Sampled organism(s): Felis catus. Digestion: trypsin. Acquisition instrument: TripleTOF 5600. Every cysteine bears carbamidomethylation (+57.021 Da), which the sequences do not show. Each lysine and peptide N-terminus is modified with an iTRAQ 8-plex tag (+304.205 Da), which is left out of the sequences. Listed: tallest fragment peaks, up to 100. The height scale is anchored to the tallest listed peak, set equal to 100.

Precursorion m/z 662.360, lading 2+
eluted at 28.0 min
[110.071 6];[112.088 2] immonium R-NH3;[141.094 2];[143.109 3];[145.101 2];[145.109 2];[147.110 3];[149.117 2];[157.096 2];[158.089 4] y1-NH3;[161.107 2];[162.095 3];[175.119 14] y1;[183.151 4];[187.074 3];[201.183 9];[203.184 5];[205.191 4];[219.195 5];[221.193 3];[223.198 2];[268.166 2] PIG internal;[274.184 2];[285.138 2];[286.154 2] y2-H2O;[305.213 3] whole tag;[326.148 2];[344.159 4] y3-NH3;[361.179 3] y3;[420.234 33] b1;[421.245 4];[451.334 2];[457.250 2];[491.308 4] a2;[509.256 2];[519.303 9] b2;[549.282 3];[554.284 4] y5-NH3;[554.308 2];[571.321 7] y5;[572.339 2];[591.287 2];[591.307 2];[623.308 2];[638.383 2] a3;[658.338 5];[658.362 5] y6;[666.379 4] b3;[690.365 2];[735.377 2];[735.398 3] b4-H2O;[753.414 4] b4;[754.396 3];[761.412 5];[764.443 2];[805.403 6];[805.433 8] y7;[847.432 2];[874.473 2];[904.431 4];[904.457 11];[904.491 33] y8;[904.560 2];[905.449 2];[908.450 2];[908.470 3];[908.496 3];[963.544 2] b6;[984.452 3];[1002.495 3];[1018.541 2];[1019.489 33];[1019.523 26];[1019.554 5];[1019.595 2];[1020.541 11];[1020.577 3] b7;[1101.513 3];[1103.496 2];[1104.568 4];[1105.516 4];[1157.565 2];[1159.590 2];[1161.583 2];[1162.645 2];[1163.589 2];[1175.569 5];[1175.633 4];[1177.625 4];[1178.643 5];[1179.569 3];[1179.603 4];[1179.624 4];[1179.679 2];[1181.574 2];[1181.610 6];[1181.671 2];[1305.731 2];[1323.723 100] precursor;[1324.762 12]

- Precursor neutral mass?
  It comes to 1322.705 Da, via (m/z − 1.00728) × 2.

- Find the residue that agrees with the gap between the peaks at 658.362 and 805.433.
  The gap comes to 147.071. The residue that fits is phenylalanine (F), residue mass 147.068.

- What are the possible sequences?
  DVFSPIGER (99%)